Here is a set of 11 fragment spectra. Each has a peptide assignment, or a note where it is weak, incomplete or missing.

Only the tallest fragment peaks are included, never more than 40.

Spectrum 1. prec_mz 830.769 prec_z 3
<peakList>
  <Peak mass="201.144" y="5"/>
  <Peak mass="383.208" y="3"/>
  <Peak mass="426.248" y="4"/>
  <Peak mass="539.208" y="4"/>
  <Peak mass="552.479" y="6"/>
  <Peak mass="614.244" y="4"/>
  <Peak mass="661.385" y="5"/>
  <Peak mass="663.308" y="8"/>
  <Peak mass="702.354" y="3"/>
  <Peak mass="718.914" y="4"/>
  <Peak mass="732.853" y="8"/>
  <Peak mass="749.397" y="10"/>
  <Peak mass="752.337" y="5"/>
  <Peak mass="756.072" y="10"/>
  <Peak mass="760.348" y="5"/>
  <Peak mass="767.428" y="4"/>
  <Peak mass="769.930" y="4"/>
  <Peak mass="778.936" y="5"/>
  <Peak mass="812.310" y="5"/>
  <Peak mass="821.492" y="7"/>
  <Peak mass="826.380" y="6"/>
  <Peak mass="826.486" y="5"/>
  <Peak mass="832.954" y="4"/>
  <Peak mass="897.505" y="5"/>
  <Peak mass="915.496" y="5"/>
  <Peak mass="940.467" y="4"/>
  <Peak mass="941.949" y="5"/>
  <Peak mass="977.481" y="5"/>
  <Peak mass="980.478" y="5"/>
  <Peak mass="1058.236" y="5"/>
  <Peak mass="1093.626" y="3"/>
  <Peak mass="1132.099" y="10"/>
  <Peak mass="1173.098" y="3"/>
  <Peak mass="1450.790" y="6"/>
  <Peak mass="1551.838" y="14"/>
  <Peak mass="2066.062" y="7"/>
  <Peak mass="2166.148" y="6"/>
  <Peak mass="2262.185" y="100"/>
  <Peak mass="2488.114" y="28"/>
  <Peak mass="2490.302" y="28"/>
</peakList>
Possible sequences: unassigned
Measured neutral mass: 2489.285 Da

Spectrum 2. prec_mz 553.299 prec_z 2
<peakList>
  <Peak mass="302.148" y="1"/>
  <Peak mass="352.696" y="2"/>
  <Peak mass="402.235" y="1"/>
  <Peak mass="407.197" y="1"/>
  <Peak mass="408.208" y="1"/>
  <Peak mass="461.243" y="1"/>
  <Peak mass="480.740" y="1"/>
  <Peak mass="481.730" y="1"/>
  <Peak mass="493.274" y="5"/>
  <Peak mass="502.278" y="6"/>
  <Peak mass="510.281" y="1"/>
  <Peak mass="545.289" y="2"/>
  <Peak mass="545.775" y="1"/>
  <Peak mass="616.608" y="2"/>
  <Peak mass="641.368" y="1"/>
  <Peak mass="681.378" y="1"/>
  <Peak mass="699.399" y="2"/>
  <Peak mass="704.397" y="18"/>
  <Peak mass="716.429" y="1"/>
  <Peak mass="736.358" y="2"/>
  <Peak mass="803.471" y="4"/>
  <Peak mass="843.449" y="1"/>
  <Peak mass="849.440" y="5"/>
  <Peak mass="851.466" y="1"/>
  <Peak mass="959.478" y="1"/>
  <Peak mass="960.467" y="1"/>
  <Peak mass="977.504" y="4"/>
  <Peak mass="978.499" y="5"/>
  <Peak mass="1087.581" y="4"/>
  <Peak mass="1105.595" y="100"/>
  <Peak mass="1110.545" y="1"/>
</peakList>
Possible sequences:
1. KQIK[+86.0368]DMEK, probability 40%
Measured neutral mass: 1104.583 Da
Peak annotations: 407.197 [y3+] | 480.740 [y7-NH3++] | 699.399 [b5+] | 736.358 [y5+] | 849.440 [y6+] | 959.478 [b7+] | 960.467 [y7-NH3+] | 977.504 [y7+] | 978.499 [y7+ iso1] | 1105.595 [prec+]

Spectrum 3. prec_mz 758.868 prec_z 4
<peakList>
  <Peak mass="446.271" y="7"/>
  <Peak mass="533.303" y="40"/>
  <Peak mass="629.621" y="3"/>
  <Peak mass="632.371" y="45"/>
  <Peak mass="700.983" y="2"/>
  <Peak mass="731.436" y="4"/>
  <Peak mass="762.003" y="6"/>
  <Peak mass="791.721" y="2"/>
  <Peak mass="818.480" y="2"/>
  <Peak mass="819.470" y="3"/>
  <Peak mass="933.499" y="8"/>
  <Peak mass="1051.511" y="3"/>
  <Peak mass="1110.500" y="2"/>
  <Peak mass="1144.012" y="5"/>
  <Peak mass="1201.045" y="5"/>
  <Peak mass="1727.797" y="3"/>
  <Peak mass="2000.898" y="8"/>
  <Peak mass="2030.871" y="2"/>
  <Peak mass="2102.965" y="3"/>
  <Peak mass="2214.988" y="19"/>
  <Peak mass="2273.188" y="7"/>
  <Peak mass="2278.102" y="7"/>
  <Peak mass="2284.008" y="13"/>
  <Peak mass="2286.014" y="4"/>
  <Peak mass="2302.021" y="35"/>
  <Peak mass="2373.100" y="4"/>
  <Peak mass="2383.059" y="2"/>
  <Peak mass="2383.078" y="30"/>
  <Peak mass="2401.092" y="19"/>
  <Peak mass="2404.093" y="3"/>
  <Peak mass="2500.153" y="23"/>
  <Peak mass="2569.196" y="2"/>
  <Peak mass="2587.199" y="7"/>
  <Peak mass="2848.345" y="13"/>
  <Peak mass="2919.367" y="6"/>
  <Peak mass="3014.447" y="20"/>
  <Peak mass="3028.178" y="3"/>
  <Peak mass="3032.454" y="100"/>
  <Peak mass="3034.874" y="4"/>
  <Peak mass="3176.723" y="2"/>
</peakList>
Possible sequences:
1. LAGEC[+57.0215]GGK[+86.0368]NFHFVHSSADVDSVVSGTLR, probability 35%
Measured neutral mass: 3031.443 Da
Peak annotations: 446.271 [y4+] | 533.303 [y5+] | 632.371 [y6+] | 731.436 [y7+] | 818.480 [y8+] | 933.499 [y9+] | 1201.045 [b22++] | 1727.797 [b15+] | 2000.898 [b18+] | 2214.988 [b20+] | 2284.008 [b21-H2O+] | 2302.021 [b21+] | 2373.100 [a22+] | 2383.078 [b22-H2O+] | 2401.092 [b22+] | 2500.153 [b23+] | 2569.196 [b24-H2O+] | 2587.199 [b24+] | 2848.345 [y26+] | 2919.367 [y27+] | 3032.454 [prec+]

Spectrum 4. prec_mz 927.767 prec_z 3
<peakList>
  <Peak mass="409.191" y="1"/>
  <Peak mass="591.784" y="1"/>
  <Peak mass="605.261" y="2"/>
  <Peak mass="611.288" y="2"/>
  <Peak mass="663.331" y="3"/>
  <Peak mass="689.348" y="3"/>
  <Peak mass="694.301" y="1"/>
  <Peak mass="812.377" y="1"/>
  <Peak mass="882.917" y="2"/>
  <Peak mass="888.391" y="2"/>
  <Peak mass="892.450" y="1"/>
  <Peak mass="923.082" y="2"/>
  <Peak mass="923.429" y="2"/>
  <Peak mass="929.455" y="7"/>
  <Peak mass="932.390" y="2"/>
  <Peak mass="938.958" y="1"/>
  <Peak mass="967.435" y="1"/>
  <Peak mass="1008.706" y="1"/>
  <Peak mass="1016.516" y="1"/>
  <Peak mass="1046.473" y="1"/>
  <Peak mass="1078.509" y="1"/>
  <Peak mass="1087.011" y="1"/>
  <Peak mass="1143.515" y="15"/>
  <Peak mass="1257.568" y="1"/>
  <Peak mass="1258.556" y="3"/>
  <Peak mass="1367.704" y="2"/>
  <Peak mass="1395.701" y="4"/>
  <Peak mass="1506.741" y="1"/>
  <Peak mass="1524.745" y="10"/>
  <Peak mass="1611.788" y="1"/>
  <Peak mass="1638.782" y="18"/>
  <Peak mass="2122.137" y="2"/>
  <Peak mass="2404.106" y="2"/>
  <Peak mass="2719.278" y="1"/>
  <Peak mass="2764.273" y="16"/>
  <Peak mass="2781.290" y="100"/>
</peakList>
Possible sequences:
1. ILYHSSFSVM[+15.9949]K[+86.0368]ENPSANYTTMMK, probability 40%
Measured neutral mass: 2780.279 Da
Peak annotations: 409.191 [y3+] | 605.261 [internal M[+15.9949]K[+86.0368]EN] | 611.288 [y5+] | 689.348 [b11-H2O++] | 888.391 [y7+] | 938.958 [b16-NH3++] | 967.435 [y16++] | 1016.516 [b9-H2O+] | 1046.473 [y9+] | 1143.515 [y10+] | 1257.568 [y11+] | 1367.704 [a11+] | 1395.701 [b11+] | 1506.741 [b12-H2O+] | 1524.745 [b12+] | 1638.782 [b13+] | 2781.290 [prec+]

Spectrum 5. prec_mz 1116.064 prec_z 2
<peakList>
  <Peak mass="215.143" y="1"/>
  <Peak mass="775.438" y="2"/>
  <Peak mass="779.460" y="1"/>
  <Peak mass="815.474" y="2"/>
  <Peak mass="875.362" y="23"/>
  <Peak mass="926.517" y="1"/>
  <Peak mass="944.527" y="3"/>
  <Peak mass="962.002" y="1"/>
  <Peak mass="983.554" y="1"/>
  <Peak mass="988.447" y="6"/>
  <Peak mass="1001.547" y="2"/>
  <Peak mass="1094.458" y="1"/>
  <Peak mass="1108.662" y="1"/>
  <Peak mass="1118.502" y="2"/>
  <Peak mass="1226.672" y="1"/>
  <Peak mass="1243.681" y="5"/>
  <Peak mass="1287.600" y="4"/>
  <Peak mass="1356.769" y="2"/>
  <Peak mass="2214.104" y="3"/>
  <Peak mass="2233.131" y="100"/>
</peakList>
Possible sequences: no reliable match
Measured neutral mass: 2230.113 Da

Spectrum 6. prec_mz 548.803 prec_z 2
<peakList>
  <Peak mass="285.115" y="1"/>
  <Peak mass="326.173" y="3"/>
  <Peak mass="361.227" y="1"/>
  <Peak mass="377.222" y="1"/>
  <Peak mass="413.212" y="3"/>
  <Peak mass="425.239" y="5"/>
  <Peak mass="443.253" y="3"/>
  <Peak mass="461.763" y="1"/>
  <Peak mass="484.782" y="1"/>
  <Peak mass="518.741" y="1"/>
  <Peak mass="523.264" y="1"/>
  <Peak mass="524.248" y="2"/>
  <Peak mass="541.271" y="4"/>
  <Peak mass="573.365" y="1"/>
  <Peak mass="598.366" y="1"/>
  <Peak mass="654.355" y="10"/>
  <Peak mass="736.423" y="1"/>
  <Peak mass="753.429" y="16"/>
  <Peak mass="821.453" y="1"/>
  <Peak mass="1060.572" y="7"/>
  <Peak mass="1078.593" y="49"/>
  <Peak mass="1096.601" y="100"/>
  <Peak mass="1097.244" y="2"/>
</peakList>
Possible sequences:
1. EK[+86.0368]VLQHEK, probability 85%
Formula: C48H81N13O16
Intensity explained: 68%
Protein: Alkyldihydroxyacetonephosphate synthase, peroxisomal (Agps, Q8C0I1)
Measured neutral mass: 1095.591 Da
Peak annotations: 326.173 [b2-H2O+] | 377.222 [y6++] | 413.212 [y3+] | 425.239 [b3-H2O+] | 443.253 [b3+] | 523.264 [y4-H2O+] | 524.248 [y4-NH3+] | 541.271 [y4+] | 654.355 [y5+] | 753.429 [y6+] | 821.453 [b6+] | 1096.601 [prec+]

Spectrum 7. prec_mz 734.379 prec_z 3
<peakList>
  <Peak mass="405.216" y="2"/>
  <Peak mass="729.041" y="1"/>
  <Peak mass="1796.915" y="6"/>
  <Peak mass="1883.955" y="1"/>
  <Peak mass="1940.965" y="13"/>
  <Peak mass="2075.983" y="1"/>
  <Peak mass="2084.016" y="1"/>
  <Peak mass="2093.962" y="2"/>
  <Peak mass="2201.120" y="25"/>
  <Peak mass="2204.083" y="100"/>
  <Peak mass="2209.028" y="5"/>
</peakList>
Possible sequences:
1. FIGSPPGYIGHEEGGQLTK[+86.0368]K, probability 35%
Measured neutral mass: 2200.115 Da
Peak annotations: 405.216 [b4+] | 1796.915 [y16+] | 1883.955 [y17+] | 1940.965 [y18+] | 2201.120 [prec+]

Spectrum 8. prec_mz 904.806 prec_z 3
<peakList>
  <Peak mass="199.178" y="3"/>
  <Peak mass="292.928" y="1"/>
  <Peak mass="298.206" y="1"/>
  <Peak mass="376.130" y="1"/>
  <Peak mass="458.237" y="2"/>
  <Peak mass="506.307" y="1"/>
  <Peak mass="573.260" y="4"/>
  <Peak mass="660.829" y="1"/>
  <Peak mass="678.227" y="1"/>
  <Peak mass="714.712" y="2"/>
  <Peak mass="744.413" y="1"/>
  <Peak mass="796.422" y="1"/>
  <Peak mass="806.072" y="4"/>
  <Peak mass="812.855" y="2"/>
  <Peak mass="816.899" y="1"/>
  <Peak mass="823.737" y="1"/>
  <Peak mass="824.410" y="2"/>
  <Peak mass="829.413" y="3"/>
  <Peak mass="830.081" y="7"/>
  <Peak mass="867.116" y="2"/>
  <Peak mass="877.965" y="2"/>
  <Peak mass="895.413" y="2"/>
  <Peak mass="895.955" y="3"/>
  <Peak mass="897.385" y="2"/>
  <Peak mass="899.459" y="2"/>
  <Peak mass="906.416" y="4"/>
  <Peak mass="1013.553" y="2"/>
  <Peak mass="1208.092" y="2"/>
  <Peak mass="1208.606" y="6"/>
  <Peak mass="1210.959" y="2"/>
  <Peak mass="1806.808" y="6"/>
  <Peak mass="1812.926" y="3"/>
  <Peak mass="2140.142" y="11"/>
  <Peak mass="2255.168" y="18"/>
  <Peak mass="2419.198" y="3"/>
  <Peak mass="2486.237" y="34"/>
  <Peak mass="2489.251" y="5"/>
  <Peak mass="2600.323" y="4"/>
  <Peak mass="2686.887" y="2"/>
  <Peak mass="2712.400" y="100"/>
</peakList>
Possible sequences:
1. IIAC[+57.0215]DGGGGALGHPK[+86.0368]VYINLDKETK, probability 10%
2. IIAC[+57.0215]DGGGGALGHPKVYINLDK[+86.0368]ETK, probability 10%
3. IIAC[+57.0215]DGGGGALGHPKVYINLDKETK[+86.0368], probability 10%
Measured neutral mass: 2711.396 Da
Peak annotations under the best match: 199.178 [a2+] | 829.413 [y23+++] | 867.116 [y24+++] | 1013.553 [y18++] | 1208.092 [y22++] | 2140.142 [y20+] | 2255.168 [y21+] | 2486.237 [y23+] | 2712.400 [prec+]

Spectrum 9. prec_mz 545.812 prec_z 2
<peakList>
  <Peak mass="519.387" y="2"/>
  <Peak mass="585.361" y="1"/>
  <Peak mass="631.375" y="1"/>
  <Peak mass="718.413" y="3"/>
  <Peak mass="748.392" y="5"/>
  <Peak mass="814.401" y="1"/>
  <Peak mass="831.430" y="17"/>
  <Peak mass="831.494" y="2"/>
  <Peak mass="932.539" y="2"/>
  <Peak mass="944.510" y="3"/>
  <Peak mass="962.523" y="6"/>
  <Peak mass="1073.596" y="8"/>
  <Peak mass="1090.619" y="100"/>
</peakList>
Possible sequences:
1. KK[+86.0368]LEMDLK, probability 85%
2. K[+86.0368]KLEMDLK, probability 5%
Formula: C48H87N11O15S
Intensity explained: 88%
Protein: Myosin-9 (Myh9, Q8VDD5)
Measured neutral mass: 1089.609 Da
Peak annotations under the best match: 585.361 [b4+] | 748.392 [y6+] | 814.401 [b6-NH3+] | 831.430 [b6+] | 944.510 [b7+] | 962.523 [y7+] | 1090.619 [prec+]

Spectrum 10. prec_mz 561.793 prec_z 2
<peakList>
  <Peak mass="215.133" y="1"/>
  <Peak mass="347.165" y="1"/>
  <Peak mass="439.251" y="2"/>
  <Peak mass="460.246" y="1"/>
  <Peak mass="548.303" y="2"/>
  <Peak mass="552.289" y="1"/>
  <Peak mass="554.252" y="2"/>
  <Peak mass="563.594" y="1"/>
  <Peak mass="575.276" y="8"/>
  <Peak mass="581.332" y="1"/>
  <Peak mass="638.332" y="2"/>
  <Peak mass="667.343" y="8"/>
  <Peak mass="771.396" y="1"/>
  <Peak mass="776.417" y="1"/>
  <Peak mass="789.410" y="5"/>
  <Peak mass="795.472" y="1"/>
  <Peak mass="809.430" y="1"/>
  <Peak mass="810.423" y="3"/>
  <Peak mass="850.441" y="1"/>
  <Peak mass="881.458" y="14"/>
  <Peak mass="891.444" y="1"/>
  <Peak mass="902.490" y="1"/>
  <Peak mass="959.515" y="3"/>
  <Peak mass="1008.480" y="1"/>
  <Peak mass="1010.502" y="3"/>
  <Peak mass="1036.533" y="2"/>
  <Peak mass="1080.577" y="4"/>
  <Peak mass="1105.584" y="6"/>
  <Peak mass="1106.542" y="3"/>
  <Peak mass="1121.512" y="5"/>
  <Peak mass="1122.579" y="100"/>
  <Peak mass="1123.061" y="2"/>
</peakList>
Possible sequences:
1. YGLK[+86.0368]DIDGR, probability 40%
Measured neutral mass: 1121.571 Da
Peak annotations: 347.165 [y3+] | 460.246 [y4+] | 548.303 [b4+] | 575.276 [y5+] | 771.396 [y6-H2O+] | 776.417 [b6+] | 789.410 [y6+] | 891.444 [b7+] | 902.490 [y7+] | 959.515 [y8+] | 1122.579 [prec+]

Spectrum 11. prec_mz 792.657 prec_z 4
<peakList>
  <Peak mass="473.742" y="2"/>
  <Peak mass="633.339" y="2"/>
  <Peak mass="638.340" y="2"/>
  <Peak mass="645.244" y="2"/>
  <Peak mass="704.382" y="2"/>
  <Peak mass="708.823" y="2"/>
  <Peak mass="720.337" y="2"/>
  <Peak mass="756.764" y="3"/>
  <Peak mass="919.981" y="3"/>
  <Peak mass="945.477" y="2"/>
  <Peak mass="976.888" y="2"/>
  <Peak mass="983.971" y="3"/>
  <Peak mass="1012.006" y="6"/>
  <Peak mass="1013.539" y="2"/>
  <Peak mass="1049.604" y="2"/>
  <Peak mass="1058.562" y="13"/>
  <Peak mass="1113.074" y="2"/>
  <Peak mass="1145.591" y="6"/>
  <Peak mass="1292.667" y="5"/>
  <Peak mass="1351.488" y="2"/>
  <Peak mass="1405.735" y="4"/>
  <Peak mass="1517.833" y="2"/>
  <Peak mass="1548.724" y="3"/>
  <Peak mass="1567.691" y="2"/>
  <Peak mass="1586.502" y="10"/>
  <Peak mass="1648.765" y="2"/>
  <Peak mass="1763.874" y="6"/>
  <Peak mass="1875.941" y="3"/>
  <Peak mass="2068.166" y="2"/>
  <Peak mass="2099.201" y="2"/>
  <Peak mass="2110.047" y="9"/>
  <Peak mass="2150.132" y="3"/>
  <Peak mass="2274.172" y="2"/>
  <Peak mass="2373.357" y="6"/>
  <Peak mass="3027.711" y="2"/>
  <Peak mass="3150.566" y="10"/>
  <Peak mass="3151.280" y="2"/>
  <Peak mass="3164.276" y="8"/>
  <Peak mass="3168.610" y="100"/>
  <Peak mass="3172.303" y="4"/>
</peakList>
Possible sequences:
1. RKPVEGYDISFLITNFHTEQMYK[+86.0368]HK, probability 35%
Measured neutral mass: 3166.599 Da
Peak annotations: 945.477 [b8+] | 1012.006 [y15++] | 1058.562 [b9+] | 1145.591 [b10+] | 1292.667 [b11+] | 1405.735 [b12+] | 1548.724 [y11+] | 1875.941 [y14+] | 2110.047 [y16+]

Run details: The specimen is from Mus musculus. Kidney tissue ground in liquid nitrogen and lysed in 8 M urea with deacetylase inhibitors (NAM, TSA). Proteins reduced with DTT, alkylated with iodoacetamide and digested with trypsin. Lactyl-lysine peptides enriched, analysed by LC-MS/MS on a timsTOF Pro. The proteins underwent trypsin digestion. Mass spectrometer used: timsTOF Pro. Peaks come from MaxQuant's processed lists, in which most multiply charged fragments are given as 1+.